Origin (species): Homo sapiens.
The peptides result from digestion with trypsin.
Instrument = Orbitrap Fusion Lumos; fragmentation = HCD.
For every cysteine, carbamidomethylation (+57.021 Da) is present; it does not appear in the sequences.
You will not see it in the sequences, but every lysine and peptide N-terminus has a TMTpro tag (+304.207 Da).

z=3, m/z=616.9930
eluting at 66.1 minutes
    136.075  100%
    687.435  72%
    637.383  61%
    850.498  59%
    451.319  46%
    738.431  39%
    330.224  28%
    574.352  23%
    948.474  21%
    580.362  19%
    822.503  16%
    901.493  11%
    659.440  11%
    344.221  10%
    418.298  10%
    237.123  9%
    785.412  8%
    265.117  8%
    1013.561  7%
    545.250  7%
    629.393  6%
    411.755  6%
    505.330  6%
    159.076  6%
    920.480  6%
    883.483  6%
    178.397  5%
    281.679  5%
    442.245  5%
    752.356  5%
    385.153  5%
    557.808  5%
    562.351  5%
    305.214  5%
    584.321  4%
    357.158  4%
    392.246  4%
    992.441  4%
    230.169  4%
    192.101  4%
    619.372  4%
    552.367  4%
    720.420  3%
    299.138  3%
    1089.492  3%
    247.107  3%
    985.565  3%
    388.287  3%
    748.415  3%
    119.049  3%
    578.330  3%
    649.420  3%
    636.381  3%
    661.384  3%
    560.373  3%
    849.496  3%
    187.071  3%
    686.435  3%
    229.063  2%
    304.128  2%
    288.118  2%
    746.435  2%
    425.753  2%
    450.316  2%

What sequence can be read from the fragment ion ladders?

In neutral form, the 3+ precursor at m/z 616.9930 has a mass of 1847.957 Da.

y series (read from the C-terminus; start 19.018, water plus a proton):
y1 451.319: +432.301 = K(+304.21)
y2 580.362: +129.043 = E
y3 637.383: +57.021 = G
y4 738.431: +101.048 = T
y5 901.493: +163.062 = Y
Step from the last y ion to MH+: 947.47 = unidentified residues

Here is the b series, read from the N-terminus and starting from a proton (1.007):
b1 392.246: +391.239 = S with the terminal +304.21
b2 505.330: +113.084 = L/I
b? 785.412: +280.082 = unidentified residues
b? 948.474: +163.062 = Y

Putting the steps together: SL[280.082]YYTGEK. This is not a full sequence. Read L as L or I.

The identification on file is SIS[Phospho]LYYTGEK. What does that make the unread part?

280.082 Da is S[Phospho]L, whose residues add up to 280.082.
The whole peptide comes to 1847.957 Da, against 1847.957 measured.

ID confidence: near certain
Labelled peaks:
| m/z | ion |
|---|---|
| 451.319 | y1 |
| 580.362 | y2 |
| 637.383 | y3 |
| 738.431 | y4 |
| 901.493 | y5 |
| 392.246 | b1 |
| 505.330 | b2 |
| 785.412 | b4 |
| 948.474 | b5 |
| 562.351 | y2-H2O |
| 281.679 | y2-H2O++ |
| 619.372 | y3-H2O |
| 720.420 | y4-H2O |
| 883.483 | y5-H2O |
| 442.245 | y5-H2O++ |
| 574.352 | b3-H3PO4 |
| 687.435 | b4-H3PO4 |
| 850.498 | b5-H3PO4 |
| 1013.561 | b6-H3PO4 |
| 920.480 | a5 |
| 159.076 | int TG |
| 187.071 | int GE |
| 237.123 | int YT-CO |
| 247.107 | int YT-H2O |
| 265.117 | int YT |
| 288.118 | int TGE |
| 136.075 | imm(Y) |
| 305.214 | intact tag |